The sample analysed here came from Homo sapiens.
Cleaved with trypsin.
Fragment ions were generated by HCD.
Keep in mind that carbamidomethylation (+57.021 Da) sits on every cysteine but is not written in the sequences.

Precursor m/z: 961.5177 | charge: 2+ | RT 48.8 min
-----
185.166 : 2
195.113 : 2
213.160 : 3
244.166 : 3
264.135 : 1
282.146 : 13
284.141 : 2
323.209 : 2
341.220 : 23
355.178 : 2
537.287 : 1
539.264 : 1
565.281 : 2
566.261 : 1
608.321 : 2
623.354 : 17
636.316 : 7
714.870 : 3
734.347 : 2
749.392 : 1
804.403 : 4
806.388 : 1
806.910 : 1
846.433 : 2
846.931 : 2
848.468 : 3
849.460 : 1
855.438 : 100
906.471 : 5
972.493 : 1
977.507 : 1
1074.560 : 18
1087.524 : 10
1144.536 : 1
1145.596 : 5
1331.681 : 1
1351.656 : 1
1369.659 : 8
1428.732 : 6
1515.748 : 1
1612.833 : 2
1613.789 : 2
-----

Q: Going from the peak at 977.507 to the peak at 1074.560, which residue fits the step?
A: Between the peaks lies a gap of 97.053, matching proline (P), for which the residue mass is 97.053.

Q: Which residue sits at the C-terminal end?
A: Lysine, i.e. K.

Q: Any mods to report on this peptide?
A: No, nothing to report.

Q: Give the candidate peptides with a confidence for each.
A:
#1 VLPPSPWAPAPADGPQPPK - almost certain

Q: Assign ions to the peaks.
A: 244.166 is y(2)+; 341.220 is y(3)+; 623.354 is y(6)+; 906.471 is y(9)+; 977.507 is y(10)+; 1074.560 is y(11)+; 1145.596 is y(12)+; 1331.681 is y(13)+; 1428.732 is y(14)+; 714.870 is y(14)++; 806.910 is y(16)++; 855.438 is y(17)++; 213.160 is b(2)+; 848.468 is b(8)+; 323.209 is y(3)-H2O+; 846.433 is y(17)-H2O++; 846.931 is y(17)-NH3++; 185.166 is a(2)+; 195.113 is internal PP; 264.135 is internal PPS-H2O; 282.146 is internal PPS; 284.141 is internal PW; 355.178 is internal PWA; 539.264 is internal PSPWA; 565.281 is internal PPSPW; 566.261 is internal PADGPQ; 636.316 is internal PPSPWA

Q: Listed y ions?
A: y2, y3, y6, y9, y10, y11, y12, y13, y14, y16 and y17.

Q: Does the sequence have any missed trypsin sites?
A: Count: 0.

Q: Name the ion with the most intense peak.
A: The peak at m/z 855.438 is y(17)++: the last 17 residues (PPSPWAPAPADGPQPPK), charge 2+.

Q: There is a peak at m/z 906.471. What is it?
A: m/z 906.471: y(9)+, the last 9 residues (PADGPQPPK), charge 1+.